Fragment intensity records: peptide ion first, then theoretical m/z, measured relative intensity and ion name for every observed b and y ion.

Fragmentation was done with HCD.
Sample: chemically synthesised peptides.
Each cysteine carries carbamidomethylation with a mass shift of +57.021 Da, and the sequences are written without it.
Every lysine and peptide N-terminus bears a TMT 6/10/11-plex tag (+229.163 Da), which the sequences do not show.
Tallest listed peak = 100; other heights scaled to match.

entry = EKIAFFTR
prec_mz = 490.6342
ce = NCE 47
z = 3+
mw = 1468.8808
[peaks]
175.1190=100 = y1
276.1666=14 = y2
358.7390=50 = b2++
359.2128=21 = b1
415.2810=53 = b3++
423.2350=9 = y3
450.7996=80 = b4++
524.3338=13 = b5++
556.3449=3 = y7++
570.3035=9 = y4
641.3406=13 = y5
716.4707=4 = b2
754.4246=7 = y6
829.5547=2 = b3
900.5919=3 = b4

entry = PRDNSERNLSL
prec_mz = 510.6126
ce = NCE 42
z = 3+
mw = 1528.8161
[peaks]
132.1019=86 = y1
219.1339=64 = y2
242.1657=29 = b2++
299.6791=100 = b3++
356.7006=18 = b4++
400.2166=75 = b5++
464.7379=61 = b6++
483.3241=7 = b2
542.7885=25 = b7++
598.3510=14 = b3
599.8099=14 = b8++
602.3621=25 = y5
731.4046=14 = y6
799.4260=11 = b5
818.4366=21 = y7
928.4686=14 = b6
932.4796=25 = y8
1047.5065=11 = y9

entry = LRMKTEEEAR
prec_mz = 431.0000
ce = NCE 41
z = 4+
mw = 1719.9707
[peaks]
175.1190=100 = y1
246.1561=78 = y2
250.1813=14 = b2++
329.8894=3 = b4+++
343.2543=19 = b1
375.1987=25 = y3
406.5862=17 = b6+++
449.6004=8 = b7+++
492.6146=11 = b8+++
504.2412=29 = y4
516.2936=11 = b9+++
546.2983=12 = y7++
611.8186=10 = y8++
630.3959=10 = b3
633.2839=15 = y5
734.3315=20 = y6

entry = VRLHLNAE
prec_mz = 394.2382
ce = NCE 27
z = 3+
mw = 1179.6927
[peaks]
148.0604=21 = y1
219.0975=7 = y2
368.2450=24 = b4++
424.7870=19 = b5++
481.8085=100 = b6++
517.3270=34 = b7++

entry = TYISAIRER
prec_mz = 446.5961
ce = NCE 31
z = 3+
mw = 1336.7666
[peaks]
175.1190=32 = y1
287.1770=3 = y4++
304.1616=5 = y2
331.2179=18 = b1
366.2116=4 = y6++
422.7536=10 = y7++
460.2627=4 = y3
494.2812=100 = b2
504.2853=15 = y8++
582.3347=15 = b8++
607.3653=24 = b3
694.3973=13 = b4
731.4158=14 = y6
765.4344=17 = b5
1007.5632=5 = y8

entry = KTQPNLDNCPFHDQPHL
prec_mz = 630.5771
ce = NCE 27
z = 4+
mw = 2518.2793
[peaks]
132.1019=6 = y1
269.1608=17 = y2
294.2177=6 = b1++
366.2136=17 = y3
373.6826=11 = y6++
408.7708=50 = b3++
495.7432=28 = y8++
514.3187=28 = b5++
570.8607=17 = b6++
575.7585=6 = y9++
628.3741=100 = b7++
632.7800=22 = y10++
637.6697=11 = b12+++
676.0121=39 = b13+++
685.3956=56 = b8++
718.6982=67 = b14+++
746.3580=22 = y6
751.0492=22 = b15+++
765.4109=44 = b9++
796.7355=11 = b16+++
852.3834=6 = y14++
887.4716=11 = b11++
893.4265=6 = y7
990.4792=22 = y8

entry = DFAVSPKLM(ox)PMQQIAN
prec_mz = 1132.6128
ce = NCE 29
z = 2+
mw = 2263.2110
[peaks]
133.0608=2 = y1
204.0979=3 = y2
345.1971=43 = b1
445.2405=6 = y4
492.2656=20 = b2
563.3027=41 = b3
573.2991=4 = y5
658.9026=22 = b8++
662.3711=61 = b4
732.4203=39 = b9++
749.4031=48 = b5
780.9467=4 = b10++
801.3923=18 = y7
846.4559=19 = b6
910.4962=32 = b12++
948.4277=3 = y8
960.5179=20 = y15++
974.5255=100 = b13++
1031.0675=70 = b14++
1066.5861=62 = b15++
1203.7137=13 = b7
1316.7979=21 = b8
1463.8333=14 = b9
1515.8225=6 = y11
1602.8545=6 = y12

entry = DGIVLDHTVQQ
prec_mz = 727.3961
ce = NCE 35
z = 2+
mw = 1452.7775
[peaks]
147.0764=4 = y1
275.1350=8 = y2
345.1971=13 = b1
402.2186=4 = b2
490.2741=59 = b7++
515.3027=21 = b3
526.7904=16 = y9++
540.7980=55 = b8++
590.3322=16 = b9++
614.3711=31 = b4
654.3615=14 = b10++
842.4821=100 = b6
979.5410=10 = b7
1080.5887=5 = b8

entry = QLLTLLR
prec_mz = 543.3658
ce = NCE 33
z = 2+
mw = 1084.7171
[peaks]
175.1190=100 = y1
288.2030=5 = y2
358.2288=36 = b1
401.2871=3 = y3
471.3128=20 = b2
502.3347=8 = y4
584.3969=22 = b3
615.4188=13 = y5
685.4446=41 = b4
728.5029=27 = y6
798.5287=48 = b5
911.6127=31 = b6

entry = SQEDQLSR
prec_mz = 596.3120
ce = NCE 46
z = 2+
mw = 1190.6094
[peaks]
175.1190=83 = y1
262.1510=17 = y2
317.2022=20 = b1
375.2350=12 = y3
445.2608=35 = b2
503.2936=74 = y4
574.3034=31 = b3
618.3206=20 = y5
689.3303=100 = b4
817.3889=31 = b5
930.4730=7 = b6

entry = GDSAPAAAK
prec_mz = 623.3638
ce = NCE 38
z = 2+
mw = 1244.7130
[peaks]
376.2757=36 = y1
402.2186=73 = b2
447.3128=26 = y2
489.2506=41 = b3
518.3500=21 = y3
560.2878=52 = b4
686.4398=100 = y5
728.3776=16 = b6
799.4147=28 = b7
844.5090=28 = y7
870.4518=22 = b8

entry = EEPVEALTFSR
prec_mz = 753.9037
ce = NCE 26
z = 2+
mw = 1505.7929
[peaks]
175.1190=21 = y1
359.2128=42 = b1
409.2194=4 = y3
488.2554=100 = b2
510.2671=8 = y4
623.3511=4 = y5
684.3766=12 = b4
694.3882=42 = y6
813.4192=46 = b5
823.4308=8 = y7
884.4563=21 = b6
997.5403=21 = b7
1019.5520=100 = y9
1098.5880=17 = b8
1148.5946=29 = y10
1245.6565=4 = b9
1332.6885=17 = b10

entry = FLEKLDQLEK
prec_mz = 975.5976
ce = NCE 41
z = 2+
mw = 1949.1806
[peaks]
376.2757=90 = y1
377.2386=61 = b1
490.3227=20 = b2
505.3183=36 = y2
602.8707=47 = b6++
618.4024=18 = y3
619.3653=59 = b3
666.4186=13 = y7++
666.9000=13 = b7++
746.4610=67 = y4
787.9633=13 = b9++
861.4879=35 = y5
974.5720=18 = y6
976.6232=46 = b4
1089.7073=14 = b5
1204.7341=100 = b6
1332.7927=38 = b7
1574.9194=16 = b9

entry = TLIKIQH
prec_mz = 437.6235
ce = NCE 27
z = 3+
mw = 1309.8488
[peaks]
156.0768=46 = y1
284.1353=3 = y2
331.2179=1 = b1
377.7423=1 = y4++
397.2194=2 = y3
444.3019=6 = b2
457.8256=51 = b4++
514.3676=47 = b5++
557.3860=2 = b3
578.3969=100 = b6++